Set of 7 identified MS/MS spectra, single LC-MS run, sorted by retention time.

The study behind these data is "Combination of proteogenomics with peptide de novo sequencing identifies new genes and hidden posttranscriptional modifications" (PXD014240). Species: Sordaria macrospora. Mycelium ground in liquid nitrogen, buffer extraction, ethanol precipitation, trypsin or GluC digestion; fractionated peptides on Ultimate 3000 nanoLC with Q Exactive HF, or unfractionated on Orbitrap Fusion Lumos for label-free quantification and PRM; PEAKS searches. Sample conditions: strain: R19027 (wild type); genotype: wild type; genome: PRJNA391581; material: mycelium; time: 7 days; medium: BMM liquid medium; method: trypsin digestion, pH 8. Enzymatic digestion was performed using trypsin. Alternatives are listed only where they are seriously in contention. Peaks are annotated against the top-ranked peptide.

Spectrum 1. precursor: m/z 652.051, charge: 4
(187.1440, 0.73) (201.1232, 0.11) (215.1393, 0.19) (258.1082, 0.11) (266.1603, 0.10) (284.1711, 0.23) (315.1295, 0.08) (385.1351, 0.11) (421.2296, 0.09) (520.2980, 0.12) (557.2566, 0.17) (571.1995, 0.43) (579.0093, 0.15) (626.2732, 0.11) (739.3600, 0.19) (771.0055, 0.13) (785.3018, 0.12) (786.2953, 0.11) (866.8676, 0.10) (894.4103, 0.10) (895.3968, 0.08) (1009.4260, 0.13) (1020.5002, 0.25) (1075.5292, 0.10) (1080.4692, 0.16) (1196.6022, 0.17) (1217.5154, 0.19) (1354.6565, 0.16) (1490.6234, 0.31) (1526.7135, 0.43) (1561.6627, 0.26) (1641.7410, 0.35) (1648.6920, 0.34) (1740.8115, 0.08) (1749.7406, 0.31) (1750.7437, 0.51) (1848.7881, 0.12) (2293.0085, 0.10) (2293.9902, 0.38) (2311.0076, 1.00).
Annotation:
m/z 284.1711: y2
m/z 421.2296: y3
m/z 520.2980: y4
m/z 894.4103: y8
m/z 1009.4260: y9
m/z 1080.4692: y10
m/z 1490.6234: y14
m/z 1561.6627: y15
m/z 1648.6920: y16
m/z 1749.7406: y17
m/z 557.2566: b5
m/z 266.1603: y2-H2O
m/z 866.8676: y17-NH3^2+
m/z 739.3600: b7-H2O
m/z 315.1295: internal-GEQ
m/z 1750.7437: y17 M+1
Suggested sequence: LGEQELSVTSASGEHADSGDDVHHK
Confidence: firm, 99%
Modified residues: none | Elemental formula: C106H165N33O44 | From protein: RRM domain-containing protein (SMACR_00702, A0A8S8ZWS9) | Residues whose order the peaks leave open: L1-E5, L6-V8, S12-H15, S18-D21, H24-K25

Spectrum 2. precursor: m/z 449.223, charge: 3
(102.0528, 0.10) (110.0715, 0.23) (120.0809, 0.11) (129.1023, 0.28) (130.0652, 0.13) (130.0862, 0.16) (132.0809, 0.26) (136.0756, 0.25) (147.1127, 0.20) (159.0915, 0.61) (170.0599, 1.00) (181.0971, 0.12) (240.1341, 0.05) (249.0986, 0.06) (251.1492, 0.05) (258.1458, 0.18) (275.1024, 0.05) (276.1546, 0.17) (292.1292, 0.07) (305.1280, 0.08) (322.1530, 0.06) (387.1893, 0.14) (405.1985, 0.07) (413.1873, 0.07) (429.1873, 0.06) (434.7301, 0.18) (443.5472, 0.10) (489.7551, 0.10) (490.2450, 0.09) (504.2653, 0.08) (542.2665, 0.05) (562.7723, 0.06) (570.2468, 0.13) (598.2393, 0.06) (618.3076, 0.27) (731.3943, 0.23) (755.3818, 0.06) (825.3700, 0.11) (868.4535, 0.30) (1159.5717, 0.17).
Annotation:
m/z 147.1127: y1
m/z 276.1546: y2
m/z 405.1985: y3
m/z 504.2653: y4
m/z 618.3076: y5
m/z 731.3943: y6
m/z 868.4535: y7
m/z 434.7301: y7^2+
m/z 1159.5717: y9
m/z 129.1023: y1-H2O
m/z 130.0862: y1-NH3
m/z 258.1458: y2-H2O
m/z 387.1893: y3-H2O
m/z 489.7551: y8-H2O^2+
m/z 490.2450: y8-NH3^2+
m/z 598.2393: b4-NH3
m/z 825.3700: b6-NH3
m/z 413.1873: b6-NH3^2+
m/z 322.1530: a2
m/z 443.5472: precursor-NH3^3+
m/z 251.1492: internal-HL
m/z 292.1292: internal-YQ
m/z 429.1873: internal-YQH
m/z 110.0715: imm(H)
m/z 136.0756: imm(Y)
m/z 159.0915: imm(W)
Suggested sequence: WYQHLNVEEK
Confidence: firm, 99%
Modified residues: none | Elemental formula: C62H88N16O18 | From protein: Importin N-terminal domain-containing protein (SMACR_04697, A0A8S8ZN91) | Residues whose order the peaks leave open: Y2-Q3

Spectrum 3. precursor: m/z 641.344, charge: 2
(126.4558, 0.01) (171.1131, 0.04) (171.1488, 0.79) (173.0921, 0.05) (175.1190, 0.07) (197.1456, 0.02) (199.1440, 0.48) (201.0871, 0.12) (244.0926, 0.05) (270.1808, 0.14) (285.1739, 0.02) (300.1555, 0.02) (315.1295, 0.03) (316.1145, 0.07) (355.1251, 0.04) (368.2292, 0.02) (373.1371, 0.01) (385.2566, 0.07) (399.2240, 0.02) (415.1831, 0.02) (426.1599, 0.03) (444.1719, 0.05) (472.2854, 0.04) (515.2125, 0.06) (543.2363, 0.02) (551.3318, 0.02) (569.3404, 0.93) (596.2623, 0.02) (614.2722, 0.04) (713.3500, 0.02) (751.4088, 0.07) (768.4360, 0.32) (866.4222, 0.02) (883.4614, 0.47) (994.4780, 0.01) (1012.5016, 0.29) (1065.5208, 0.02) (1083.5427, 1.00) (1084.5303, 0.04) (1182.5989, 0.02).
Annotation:
m/z 175.1190: y1
m/z 385.2566: y3
m/z 472.2854: y4
m/z 569.3404: y5
m/z 768.4360: y7
m/z 883.4614: y8
m/z 1012.5016: y9
m/z 1083.5427: y10
m/z 199.1440: b2
m/z 270.1808: b3
m/z 399.2240: b4
m/z 713.3500: b7
m/z 994.4780: b10
m/z 368.2292: y3-NH3
m/z 551.3318: y5-H2O
m/z 751.4088: y7-NH3
m/z 171.1488: a2
m/z 171.1131: internal-VA
m/z 173.0921: internal-AE-CO
m/z 201.0871: internal-AE
m/z 244.0926: internal-DQ
m/z 300.1555: internal-VAE
m/z 315.1295: internal-DQA
m/z 316.1145: internal-AED
m/z 355.1251: internal-EDQ-H2O
m/z 373.1371: internal-EDQ
m/z 415.1831: internal-VAED
m/z 444.1719: internal-AEDQ
Suggested sequence: VVAEDQAPSPLR
Confidence: firm, 99%
Modified residues: none | Elemental formula: C55H92N16O19 | From protein: Autophagy-related protein 28 (SMACR_04930, A0A8S8ZNK4) | Residues whose order the peaks leave open: Q6-A7

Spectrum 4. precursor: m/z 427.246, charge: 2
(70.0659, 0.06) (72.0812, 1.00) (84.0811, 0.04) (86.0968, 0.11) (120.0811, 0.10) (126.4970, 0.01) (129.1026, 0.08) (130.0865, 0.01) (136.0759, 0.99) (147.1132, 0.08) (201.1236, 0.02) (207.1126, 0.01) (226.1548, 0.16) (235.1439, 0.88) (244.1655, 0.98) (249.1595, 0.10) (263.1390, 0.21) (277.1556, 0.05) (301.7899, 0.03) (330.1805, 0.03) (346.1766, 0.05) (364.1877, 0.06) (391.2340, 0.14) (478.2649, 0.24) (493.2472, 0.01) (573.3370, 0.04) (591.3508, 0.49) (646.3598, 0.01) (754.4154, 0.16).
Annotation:
m/z 147.1132: y1
m/z 244.1655: y2
m/z 391.2340: y3
m/z 478.2649: y4
m/z 591.3508: y5
m/z 754.4154: y6
m/z 263.1390: b2
m/z 129.1026: y1-H2O
m/z 130.0865: y1-NH3
m/z 226.1548: y2-H2O
m/z 573.3370: y5-H2O
m/z 235.1439: a2
m/z 201.1236: internal-IS
m/z 249.1595: internal-YI-CO
m/z 277.1556: internal-YI
m/z 346.1766: internal-YIS-H2O
m/z 364.1877: internal-YIS
m/z 70.0659: imm(P)
m/z 72.0812: imm(V)
m/z 84.0811: imm(K-NH3)
m/z 86.0968: imm(L/I)
m/z 120.0811: imm(F)
m/z 136.0759: imm(Y)
Suggested sequence: VYISFPK
Confidence: firm, 99%
Modified residues: none | Elemental formula: C43H64N8O10 | From protein: Amine oxidase domain-containing protein (SMACR_05552, A0A8S9A1N6) | Residues whose order the peaks leave open: none

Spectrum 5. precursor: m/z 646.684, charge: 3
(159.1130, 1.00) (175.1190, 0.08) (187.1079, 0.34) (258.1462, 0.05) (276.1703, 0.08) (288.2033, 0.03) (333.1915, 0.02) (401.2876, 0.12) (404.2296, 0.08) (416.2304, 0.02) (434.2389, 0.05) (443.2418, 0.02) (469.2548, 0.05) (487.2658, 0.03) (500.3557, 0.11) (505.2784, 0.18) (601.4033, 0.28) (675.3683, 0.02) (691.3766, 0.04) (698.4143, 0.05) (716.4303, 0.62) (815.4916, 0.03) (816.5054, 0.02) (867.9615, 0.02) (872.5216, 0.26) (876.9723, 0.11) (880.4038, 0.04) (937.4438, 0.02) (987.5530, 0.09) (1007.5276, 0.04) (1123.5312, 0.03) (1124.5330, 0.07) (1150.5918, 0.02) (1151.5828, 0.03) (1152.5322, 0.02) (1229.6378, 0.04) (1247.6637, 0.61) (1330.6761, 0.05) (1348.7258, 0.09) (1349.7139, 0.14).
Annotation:
m/z 175.1190: y1
m/z 288.2033: y2
m/z 401.2876: y3
m/z 500.3557: y4
m/z 601.4033: y5
m/z 716.4303: y6
m/z 815.4916: y7
m/z 872.5216: y8
m/z 987.5530: y9
m/z 1247.6637: y11
m/z 187.1079: b2
m/z 258.1462: b3
m/z 691.3766: b7
m/z 698.4143: y6-H2O
m/z 867.9615: y16-NH3^2+
m/z 159.1130: a2
m/z 276.1703: internal-FK
m/z 333.1915: internal-GFK
m/z 404.2296: internal-AGFK
m/z 434.2389: internal-GFKT
Suggested sequence: SVAGFKTPYDGVDTVLIR
Confidence: firm, 99%
Modified residues: none | Elemental formula: C88H140N22O27 | From protein: Isocitrate dehydrogenase [NAD] subunit 2, mitochondrial (SMACR_00855, A0A8S9A8N9) | Residues whose order the peaks leave open: S1-V2, G4-T7, P8-Y9

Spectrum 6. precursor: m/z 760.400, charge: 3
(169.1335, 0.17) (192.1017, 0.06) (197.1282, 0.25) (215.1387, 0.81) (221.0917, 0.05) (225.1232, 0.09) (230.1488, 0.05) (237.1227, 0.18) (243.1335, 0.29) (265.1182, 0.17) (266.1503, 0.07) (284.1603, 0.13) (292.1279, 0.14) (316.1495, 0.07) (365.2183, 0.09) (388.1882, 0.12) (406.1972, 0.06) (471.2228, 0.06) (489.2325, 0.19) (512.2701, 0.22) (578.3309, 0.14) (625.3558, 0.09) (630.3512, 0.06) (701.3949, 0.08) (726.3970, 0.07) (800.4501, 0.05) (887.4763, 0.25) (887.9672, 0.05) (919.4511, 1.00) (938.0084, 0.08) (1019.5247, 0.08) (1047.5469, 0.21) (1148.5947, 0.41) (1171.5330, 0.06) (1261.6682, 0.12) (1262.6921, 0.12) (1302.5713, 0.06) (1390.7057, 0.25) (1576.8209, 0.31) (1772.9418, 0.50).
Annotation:
m/z 578.3309: y5
m/z 919.4511: y8
m/z 1047.5469: y9
m/z 1148.5947: y10
m/z 1261.6682: y11
m/z 1576.8209: y14
m/z 1772.9418: y16
m/z 243.1335: b2
m/z 406.1972: b3
m/z 225.1232: b2-H2O
m/z 388.1882: b3-H2O
m/z 489.2325: b4-H2O
m/z 215.1387: a2
m/z 169.1335: internal-PV-CO
m/z 197.1282: internal-PV
m/z 230.1488: internal-TK
m/z 237.1227: internal-YT-CO
m/z 265.1182: internal-YT
m/z 266.1503: internal-PVS-H2O
m/z 284.1603: internal-PVS
m/z 316.1495: internal-SVE
m/z 512.2701: internal-PVSVE
m/z 625.3558: internal-PVSVEI
Suggested sequence: EIYTPVSVEITKPEDNFGLK
Confidence: firm, 99%
Modified residues: none | Elemental formula: C104H163N23O34 | From protein: Defects in morphology protein 1 (SMACR_01157, A0A8S8ZBA0) | Residues whose order the peaks leave open: E1-I2, P5-V6, S7-E9, P13-D15, N16-K20

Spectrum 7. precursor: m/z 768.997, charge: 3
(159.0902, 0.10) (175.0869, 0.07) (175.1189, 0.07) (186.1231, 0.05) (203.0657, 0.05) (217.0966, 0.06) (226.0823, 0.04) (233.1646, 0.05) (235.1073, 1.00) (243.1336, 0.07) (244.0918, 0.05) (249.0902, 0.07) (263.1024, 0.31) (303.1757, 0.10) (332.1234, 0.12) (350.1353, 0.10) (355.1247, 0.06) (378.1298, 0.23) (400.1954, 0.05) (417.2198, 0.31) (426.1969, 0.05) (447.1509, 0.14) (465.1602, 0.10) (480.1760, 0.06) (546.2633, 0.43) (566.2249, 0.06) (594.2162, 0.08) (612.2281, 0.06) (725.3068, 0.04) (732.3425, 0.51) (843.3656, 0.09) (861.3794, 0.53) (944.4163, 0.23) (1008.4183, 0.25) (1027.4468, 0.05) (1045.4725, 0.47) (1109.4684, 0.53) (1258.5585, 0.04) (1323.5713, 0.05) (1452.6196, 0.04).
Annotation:
m/z 175.1189: y1
m/z 303.1757: y2
m/z 417.2198: y3
m/z 546.2633: y4
m/z 732.3425: y5
m/z 861.3794: y6
m/z 1008.4183: y7
m/z 1109.4684: y8
m/z 263.1024: b2
m/z 378.1298: b3
m/z 465.1602: b4
m/z 612.2281: b5
m/z 725.3068: b6
m/z 400.1954: y3-NH3
m/z 843.3656: y6-H2O
m/z 944.4163: y7-CH4SO
m/z 1045.4725: y8-CH4SO
m/z 447.1509: b4-H2O
m/z 594.2162: b5-H2O
m/z 235.1073: a2
m/z 350.1353: a3
m/z 203.0657: internal-DS
m/z 226.0823: internal-EN-H2O
m/z 243.1336: internal-LE
m/z 244.0918: internal-EN
m/z 249.0902: internal-TM(+15.99)
m/z 159.0902: imm(W)
Suggested sequence: DFDSFLEENVTM(+15.99)EWENQR
Confidence: firm, 99%
Modified residues: oxidation on M12 | Elemental formula: C99H141N25O37S | From protein: Nucleoporin-interacting protein NIC96 (SMACR_02409, A0A8S8ZKL7) | Residues whose order the peaks leave open: D1-F2, E7-V10